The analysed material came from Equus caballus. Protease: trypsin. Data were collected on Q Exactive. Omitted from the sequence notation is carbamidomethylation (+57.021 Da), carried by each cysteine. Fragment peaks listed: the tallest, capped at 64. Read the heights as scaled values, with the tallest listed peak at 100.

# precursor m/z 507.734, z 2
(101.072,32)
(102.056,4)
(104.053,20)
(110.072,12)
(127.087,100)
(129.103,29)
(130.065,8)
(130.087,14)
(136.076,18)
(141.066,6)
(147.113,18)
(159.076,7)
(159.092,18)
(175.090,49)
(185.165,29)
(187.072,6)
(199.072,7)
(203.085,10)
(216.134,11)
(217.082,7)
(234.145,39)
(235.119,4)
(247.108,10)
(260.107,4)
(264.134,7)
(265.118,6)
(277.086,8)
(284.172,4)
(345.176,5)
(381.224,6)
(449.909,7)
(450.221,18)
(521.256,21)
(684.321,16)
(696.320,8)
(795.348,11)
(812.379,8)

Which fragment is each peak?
{"y1": 147.113, "y2": 234.145, "y4": 450.221, "y5": 521.256, "y6": 684.321, "y7": 812.379, "b2": 203.085, "y1-18": 129.103, "y1-17": 130.087, "y2-18": 216.134, "y3-18": 345.176, "y7-17": 795.348, "a2": 175.090, "int. AS-18": 141.066, "int. AS": 159.076, "int. SE-18": 199.072, "int. SE": 217.082, "int. MQ": 260.107, "Q immonium": 101.072, "E immonium": 102.056, "M immonium": 104.053, "Y immonium": 136.076}

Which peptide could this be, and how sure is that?
AMQYASESK, confident

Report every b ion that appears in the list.
b2.

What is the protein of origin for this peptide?
Clathrin heavy chain (CLTC, A0A3Q2GYQ4), residues 1537 to 1545 (other genes whose proteins hold it: 1).

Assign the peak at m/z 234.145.
It is y2 at m/z 234.145: the last 2 residues (SK), charge 1+.

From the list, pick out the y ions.
y1, y2, y4, y5, y6 and y7.